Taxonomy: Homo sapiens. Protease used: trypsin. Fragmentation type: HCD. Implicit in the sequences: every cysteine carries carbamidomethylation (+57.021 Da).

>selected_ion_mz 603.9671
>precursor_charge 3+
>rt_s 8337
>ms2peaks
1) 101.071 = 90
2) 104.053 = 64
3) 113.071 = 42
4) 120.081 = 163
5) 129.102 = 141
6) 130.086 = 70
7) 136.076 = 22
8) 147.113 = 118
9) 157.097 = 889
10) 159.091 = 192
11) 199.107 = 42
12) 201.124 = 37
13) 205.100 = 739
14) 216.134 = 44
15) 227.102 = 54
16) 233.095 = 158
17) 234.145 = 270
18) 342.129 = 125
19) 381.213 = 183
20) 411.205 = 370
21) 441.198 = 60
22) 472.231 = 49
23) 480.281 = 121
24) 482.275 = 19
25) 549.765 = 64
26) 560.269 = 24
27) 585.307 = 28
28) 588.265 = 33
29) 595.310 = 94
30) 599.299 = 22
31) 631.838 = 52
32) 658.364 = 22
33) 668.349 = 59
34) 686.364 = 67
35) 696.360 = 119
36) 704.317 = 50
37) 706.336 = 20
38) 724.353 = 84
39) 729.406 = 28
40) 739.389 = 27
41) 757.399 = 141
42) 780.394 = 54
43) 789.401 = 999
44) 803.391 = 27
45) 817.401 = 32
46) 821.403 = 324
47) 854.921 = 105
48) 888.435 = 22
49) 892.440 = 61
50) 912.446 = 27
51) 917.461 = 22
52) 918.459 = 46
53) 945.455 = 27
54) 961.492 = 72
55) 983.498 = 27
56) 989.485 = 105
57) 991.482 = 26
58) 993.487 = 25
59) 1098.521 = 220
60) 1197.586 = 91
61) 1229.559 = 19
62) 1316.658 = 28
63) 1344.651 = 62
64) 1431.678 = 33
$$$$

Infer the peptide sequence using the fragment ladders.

The precursor ion (m/z 603.9671, charge 3+) has a neutral mass of 1808.879 Da.

y ladder, starting at 19.018 for water plus a proton, read from the C-terminus:
y1 147.113: +128.095 = K
y2 234.145: +87.032 = S
y3 381.213: +147.068 = F
y4 480.281: +99.068 = V
y5 595.310: +115.029 = D
y6 724.353: +129.043 = E
y7 821.403: +97.050 = P
y8 892.440: +71.037 = A
y9 993.487: +101.047 = T
Interval from the last y ion to the full peptide (MH+): 816.40 = a gap of unknown composition

Take a proton (1.007) as the start and read the b series from the N-terminus:
b2 233.095: +232.088 = a gap that could be M + T
b? 704.317: +471.222 = a gap of unknown composition
b? 817.401: +113.084 = L/I
b? 989.485: +172.084 = a gap that could be A + T

The steps fix [232.088][471.222]LTAPEDVFSK, where a mass stands for residues that they leave open. Leu and Ile weigh the same, so both are written L.

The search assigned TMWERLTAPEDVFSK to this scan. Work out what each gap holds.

232.088 = TM (calculated 232.088)
471.222 = WER (calculated 471.223)
Its calculated mass is 1808.877 Da, and the precursor gives 1808.879.

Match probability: 99%
Interpreted peaks:
  147.113 y1
  234.145 y2
  381.213 y3
  480.281 y4
  595.310 y5
  724.353 y6
  821.403 y7
  411.205 y7^2
  892.440 y8
  993.487 y9
  631.838 y11^2
  696.360 y12^2
  789.401 y13^2
  854.921 y14^2
  233.095 b2
  704.317 b5
  817.401 b6
  989.485 b8
  129.102 y1-H2O
  130.086 y1-NH3
  216.134 y2-H2O
  706.336 y6-H2O
  803.391 y7-H2O
  780.394 y13-H2O^2
  205.100 a2
  961.492 a8
  199.107 internal-PE-CO
  227.102 internal-PE
  342.129 internal-PED
  441.198 internal-PEDV
  472.231 internal-WER
  588.265 internal-PEDVF
  104.053 immonium M
  120.081 immonium F
  159.091 immonium W